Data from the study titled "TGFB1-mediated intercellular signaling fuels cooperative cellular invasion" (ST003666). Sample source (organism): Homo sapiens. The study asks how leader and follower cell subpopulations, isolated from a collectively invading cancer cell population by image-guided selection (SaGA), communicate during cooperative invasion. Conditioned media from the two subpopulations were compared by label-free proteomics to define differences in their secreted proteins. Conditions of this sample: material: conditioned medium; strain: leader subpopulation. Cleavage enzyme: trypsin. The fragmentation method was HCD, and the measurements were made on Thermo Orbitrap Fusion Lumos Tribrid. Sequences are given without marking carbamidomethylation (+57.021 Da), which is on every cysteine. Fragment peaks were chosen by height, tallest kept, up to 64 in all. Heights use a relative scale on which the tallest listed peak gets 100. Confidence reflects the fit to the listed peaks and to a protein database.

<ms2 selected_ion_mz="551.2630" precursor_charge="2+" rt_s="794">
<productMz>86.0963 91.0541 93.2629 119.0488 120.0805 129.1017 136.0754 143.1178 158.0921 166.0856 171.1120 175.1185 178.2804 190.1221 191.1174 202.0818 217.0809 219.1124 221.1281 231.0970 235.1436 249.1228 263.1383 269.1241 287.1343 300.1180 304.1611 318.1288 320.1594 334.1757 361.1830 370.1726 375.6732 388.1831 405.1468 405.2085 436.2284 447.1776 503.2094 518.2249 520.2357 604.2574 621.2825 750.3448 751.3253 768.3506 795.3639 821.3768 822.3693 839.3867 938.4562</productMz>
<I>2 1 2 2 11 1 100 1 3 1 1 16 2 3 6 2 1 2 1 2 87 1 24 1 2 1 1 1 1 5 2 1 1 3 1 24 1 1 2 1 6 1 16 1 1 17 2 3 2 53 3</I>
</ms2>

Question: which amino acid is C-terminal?
It is arginine (R).

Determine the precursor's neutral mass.
1100.511 Da = 2 × (m/z − 1.00728).

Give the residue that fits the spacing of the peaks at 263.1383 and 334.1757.
The peaks are 71.0374 apart, matching alanine (A) with residue mass 71.0371.

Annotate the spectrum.
y1 at 175.12, y2 at 304.16, y3 at 405.21, y4 at 520.24, y5 at 621.28, y6 at 768.35, y7 at 839.39, y8 at 938.46, b2 at 263.14, b3 at 334.18, y1-NH3 at 158.09, y2-NH3 at 287.13, y3-NH3 at 388.18, y4-NH3 at 503.21, y5-NH3 at 604.26, y6-H2O at 750.34, y6-NH3 at 751.33, y6-H2O^2 at 375.67, y7-H2O at 821.38, y7-NH3 at 822.37, a2 at 235.14, int VA-CO at 143.12, int VA at 171.11, int AF-CO at 191.12, int TD at 217.08, int AF at 219.11, int FT-CO at 221.13, int TE at 231.10, int FT at 249.12, int TDT-H2O at 300.12, int TDT at 318.13, int AFT at 320.16, imm F at 120.08, imm Y at 136.08

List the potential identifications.
YVAFTDTER [confident]

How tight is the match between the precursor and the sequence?
The mass error is -2.2 ppm, as the calculated m/z is 551.2642.

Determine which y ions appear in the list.
y1, y2, y3, y4, y5, y6, y7 and y8.

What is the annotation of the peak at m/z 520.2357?
Assignment for m/z 520.2357: y4, i.e. the last 4 residues (DTER), charge 1+.

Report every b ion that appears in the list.
b2 and b3.